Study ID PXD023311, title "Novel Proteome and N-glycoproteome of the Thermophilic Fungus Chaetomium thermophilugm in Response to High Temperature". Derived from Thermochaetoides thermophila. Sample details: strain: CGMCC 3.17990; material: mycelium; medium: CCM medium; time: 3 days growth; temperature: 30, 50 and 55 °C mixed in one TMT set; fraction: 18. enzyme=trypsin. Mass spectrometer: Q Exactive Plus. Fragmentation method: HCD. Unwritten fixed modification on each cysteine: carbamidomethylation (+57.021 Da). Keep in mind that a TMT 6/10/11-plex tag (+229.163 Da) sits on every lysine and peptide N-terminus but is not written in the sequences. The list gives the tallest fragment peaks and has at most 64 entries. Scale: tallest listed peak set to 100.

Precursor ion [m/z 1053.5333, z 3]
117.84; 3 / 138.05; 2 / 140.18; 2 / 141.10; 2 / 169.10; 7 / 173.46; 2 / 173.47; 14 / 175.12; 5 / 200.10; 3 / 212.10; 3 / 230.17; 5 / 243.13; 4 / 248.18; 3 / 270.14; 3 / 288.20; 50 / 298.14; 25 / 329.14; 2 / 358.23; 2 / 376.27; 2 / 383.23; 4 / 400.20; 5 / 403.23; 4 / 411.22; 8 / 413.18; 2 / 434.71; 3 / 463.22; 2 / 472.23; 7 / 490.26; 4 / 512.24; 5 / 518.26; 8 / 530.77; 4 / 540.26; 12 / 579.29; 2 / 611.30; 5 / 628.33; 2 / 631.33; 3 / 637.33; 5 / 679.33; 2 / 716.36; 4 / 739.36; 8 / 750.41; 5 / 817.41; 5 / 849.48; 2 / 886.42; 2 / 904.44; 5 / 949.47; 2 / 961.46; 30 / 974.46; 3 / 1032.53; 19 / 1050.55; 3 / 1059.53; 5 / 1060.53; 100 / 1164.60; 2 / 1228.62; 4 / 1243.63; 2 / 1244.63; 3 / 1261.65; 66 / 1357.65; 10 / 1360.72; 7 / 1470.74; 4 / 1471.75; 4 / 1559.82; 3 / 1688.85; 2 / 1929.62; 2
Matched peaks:
ion	m/z
y1+	175.12
y2+	288.20
y3+	403.23
y4+	490.26
y5+	637.33
y6+	750.41
y7+	849.48
y9+	1050.55
y10+	1164.60
y11+	1261.65
y11++	631.33
y12+	1360.72
y14+	1559.82
y15+	1688.85
b2+	358.23
b3+	518.26
b5+	716.36
b6+	817.41
b7+	904.44
b8+	961.46
b9+	1060.53
b11+	1228.62
b12+	1357.65
b13+	1470.74
y11-H2O+	1243.63
y11-NH3+	1244.63
y13-NH3+	1471.75
b7-H2O+	886.42
a9+	1032.53
int(PA-CO)	141.10
int(PA)	169.10
int(AQ)	200.10
int(PN)	212.10
int(EI)	243.13
int(PAE)	298.14
int(EAQ)	329.14
int(PAEI)	411.22
int(PNSN)	413.18
int(PAEIE)	540.26
int(PAEIEA)	611.30
tag ion	230.17
Best hit: GACPTTSGVPAEIEAQVPNSNVIFSN[Deamidated]IR (confident)
Molecular formula: C133[13C]4H221N36[15N]O46S | Theoretical neutral mass: 3157.5917 Da | Explained intensity: 84% | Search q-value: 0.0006 | Taxon: Chaetomium thermophilum | Neutral mass: 3157.578 Da